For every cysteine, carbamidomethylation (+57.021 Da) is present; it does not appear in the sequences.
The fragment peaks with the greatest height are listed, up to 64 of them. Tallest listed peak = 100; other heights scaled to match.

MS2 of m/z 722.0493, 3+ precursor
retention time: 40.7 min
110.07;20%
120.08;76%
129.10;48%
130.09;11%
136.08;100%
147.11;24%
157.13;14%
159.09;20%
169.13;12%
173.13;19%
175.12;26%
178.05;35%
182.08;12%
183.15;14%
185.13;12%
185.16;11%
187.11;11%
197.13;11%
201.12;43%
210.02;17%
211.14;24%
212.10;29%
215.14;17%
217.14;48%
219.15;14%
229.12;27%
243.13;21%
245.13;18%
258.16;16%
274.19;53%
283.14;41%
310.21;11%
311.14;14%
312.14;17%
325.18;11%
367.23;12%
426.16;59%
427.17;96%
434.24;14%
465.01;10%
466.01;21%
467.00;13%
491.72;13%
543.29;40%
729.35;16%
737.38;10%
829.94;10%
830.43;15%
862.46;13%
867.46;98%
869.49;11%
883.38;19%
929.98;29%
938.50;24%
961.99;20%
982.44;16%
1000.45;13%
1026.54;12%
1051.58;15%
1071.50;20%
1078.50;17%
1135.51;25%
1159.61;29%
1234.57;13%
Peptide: IEADDQAGTVLLAPNLPGDVR (confidence 90%)
PTMs: none
Chemical formula: C93H154N26O33
Matched intensity: 23%
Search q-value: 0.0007
Observed mass: 2163.126 Da
Order taken from the database: I1-E2, A3-V10, P14-L16, P17-D19
What each peak is:
y8: 867.46
y2: 274.19
y5: 543.29
y1: 175.12
y9: 938.50
b2: 243.13
b9-H2O: 883.38
a2: 215.14
b10-H2O: 982.44
y10: 1051.58
y8(2+): 434.24
b10: 1000.45
internal PNL: 325.18

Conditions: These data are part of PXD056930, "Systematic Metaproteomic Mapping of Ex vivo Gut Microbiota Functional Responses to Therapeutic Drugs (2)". Ex vivo fecal microbiota cultured with drugs; proteins trypsin-digested; label-free nanoLC-MS/MS on C18 tip column, 1 h gradient, Orbitrap Exploris 480, DDA top-15 HCD. Proteins were proteolysed with trypsin. Run on Orbitrap Exploris 480, fragmented with HCD.